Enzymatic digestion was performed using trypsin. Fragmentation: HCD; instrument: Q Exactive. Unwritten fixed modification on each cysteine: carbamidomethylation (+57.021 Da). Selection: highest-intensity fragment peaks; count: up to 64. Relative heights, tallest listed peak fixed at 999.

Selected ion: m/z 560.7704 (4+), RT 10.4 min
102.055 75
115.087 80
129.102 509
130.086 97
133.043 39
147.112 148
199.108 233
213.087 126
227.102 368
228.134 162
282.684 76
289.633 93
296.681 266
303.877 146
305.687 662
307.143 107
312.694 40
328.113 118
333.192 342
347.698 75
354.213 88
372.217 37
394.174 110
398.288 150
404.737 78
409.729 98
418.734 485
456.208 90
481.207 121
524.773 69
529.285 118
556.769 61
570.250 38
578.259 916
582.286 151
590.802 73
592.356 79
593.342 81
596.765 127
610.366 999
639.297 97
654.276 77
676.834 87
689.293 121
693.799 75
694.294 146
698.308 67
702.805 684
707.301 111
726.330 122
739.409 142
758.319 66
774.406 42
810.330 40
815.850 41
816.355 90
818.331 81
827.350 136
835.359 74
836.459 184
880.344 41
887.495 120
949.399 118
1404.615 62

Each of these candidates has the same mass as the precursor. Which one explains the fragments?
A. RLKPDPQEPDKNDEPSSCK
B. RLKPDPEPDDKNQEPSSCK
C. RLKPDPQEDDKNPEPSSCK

B
Totals of matched b and y ions: 12 for A, 22 for B and 12 for C.

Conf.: 99%
Interpreted peaks:
- 147.11: y1
- 307.14: y2
- 394.17: y3
- 481.21: y4
- 578.26: y5
- 289.63: y5++
- 707.30: y6
- 835.36: y7
- 949.40: y8
- 596.77: y10++
- 654.28: y11++
- 1404.62: y12
- 702.81: y12++
- 815.85: y14++
- 398.29: b3
- 610.37: b5
- 305.69: b5++
- 354.21: b6++
- 836.46: b7
- 418.73: b7++
- 524.77: b9++
- 582.29: b10++
- 129.10: y1-H2O
- 130.09: y1-NH3
- 689.29: y6-H2O
- 818.33: y7-NH3
- 693.80: y12-H2O++
- 694.29: y12-NH3++
- 758.32: y13-H2O++
- 592.36: b5-H2O
- 593.34: b5-NH3
- 296.68: b5-H2O++
- 409.73: b7-H2O++
- 199.11: internal PE-CO
- 213.09: internal PD
- 227.10: internal PE
- 328.11: internal PDD
- 456.21: internal PDDK
- 570.25: internal PDDKN
- 698.31: internal PDDKNQ
- 102.06: immonium E
- 133.04: immonium C(cam)